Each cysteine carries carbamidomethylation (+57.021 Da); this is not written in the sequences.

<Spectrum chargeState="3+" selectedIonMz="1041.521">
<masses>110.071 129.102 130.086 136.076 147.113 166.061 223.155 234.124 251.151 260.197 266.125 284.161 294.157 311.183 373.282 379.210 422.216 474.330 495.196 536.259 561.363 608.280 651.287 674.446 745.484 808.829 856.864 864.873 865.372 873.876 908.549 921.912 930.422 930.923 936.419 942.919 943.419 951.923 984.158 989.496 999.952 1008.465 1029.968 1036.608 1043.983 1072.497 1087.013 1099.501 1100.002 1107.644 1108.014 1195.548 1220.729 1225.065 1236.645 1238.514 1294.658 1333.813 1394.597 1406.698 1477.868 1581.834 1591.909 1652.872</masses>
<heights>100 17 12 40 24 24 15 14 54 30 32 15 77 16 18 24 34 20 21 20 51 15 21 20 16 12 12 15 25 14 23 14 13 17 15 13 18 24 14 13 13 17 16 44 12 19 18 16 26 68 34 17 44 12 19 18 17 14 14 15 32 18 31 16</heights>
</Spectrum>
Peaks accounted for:
147.11: y1 +K
260.20: y2 +I
373.28: y3 +L
474.33: y4 +T
561.36: y5 +S
674.45: y6 +I
745.48: y7 +A
908.55: y8 +Y
1036.61: y10 +GA
1107.64: y11 +A
1220.73: y12 +L
1333.81: y13 +L
1477.87: y15 +GS
1591.91: y16 +N
1236.65: y24^2
936.42: b8
1394.60: b12
951.92: b17^2
1008.47: b18^2 +L
1043.98: b19^2 +A
1072.50: b20^2 +G
1108.01: b21^2 +A
1225.07: b23^2 +YA
129.10: y1-18
130.09: y1-17
1406.70: y27-18^2
942.92: b17-18^2
999.95: b18-17^2
1099.50: b21-17^2
266.13: HQ internal
495.20: ENNH internal
110.07: imm(H)
136.08: imm(Y)
943.42: b17-18^2+i
1100.00: b21-17^2+i
Peptide: [Acetyl]-IHQN[Deamidated]N[Deamidated]GLDTENNHNGSLLAGAYAISTLIK
Estimated confidence: 55%
Next best: [Acetyl]-IHQ[Deamidated]NN[Deamidated]GLDTENNHNGSLLAGAYAISTLIK - 40%
Too few site-determining ions to place the modification firmly.

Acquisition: Sample from Borreliella burgdorferi. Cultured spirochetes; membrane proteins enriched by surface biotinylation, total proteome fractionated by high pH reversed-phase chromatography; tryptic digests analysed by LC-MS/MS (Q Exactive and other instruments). Sample details: run type: fraction series; strain: B31-5A4; extract: total proteome, high pH reversed-phase fractionation; fraction: fraction 7.